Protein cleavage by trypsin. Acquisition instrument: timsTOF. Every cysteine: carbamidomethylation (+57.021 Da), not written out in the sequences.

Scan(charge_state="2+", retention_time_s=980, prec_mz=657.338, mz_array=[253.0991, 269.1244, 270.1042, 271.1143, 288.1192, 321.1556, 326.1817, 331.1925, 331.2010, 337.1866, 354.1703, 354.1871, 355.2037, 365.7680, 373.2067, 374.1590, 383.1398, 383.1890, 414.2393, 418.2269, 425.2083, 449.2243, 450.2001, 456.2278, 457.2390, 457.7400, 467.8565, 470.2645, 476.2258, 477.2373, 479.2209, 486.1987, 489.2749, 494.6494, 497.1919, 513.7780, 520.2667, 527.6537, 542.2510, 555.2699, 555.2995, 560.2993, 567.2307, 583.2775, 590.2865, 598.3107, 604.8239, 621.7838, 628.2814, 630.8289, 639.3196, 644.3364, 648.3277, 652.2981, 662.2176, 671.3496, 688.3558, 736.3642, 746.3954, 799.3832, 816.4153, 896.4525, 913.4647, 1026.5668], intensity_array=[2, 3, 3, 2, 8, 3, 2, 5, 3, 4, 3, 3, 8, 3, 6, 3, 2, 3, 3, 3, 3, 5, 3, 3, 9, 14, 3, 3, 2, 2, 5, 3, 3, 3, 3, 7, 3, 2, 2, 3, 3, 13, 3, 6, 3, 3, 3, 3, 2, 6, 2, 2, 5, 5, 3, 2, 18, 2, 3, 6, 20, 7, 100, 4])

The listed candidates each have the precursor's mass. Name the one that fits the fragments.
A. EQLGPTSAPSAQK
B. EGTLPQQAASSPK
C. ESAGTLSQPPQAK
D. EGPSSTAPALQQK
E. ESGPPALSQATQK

B, sequence EGTLPQQAASSPK.

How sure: 99%
What each peak is:
331.2010 y3
418.2269 y4
489.2749 y5
560.2993 y6
688.3558 y7
816.4153 y8
913.4647 y9
457.2390 y9 2+
1026.5668 y10
513.7780 y10 2+
288.1192 b3
896.4525 b9
799.3832 y8-NH3
555.2995 y11-H2O 2+
270.1042 b3-H2O
383.1890 b4-H2O
736.3642 b7-H2O
648.3277 parent-H2O 2+
583.2775 internal-PQQAAS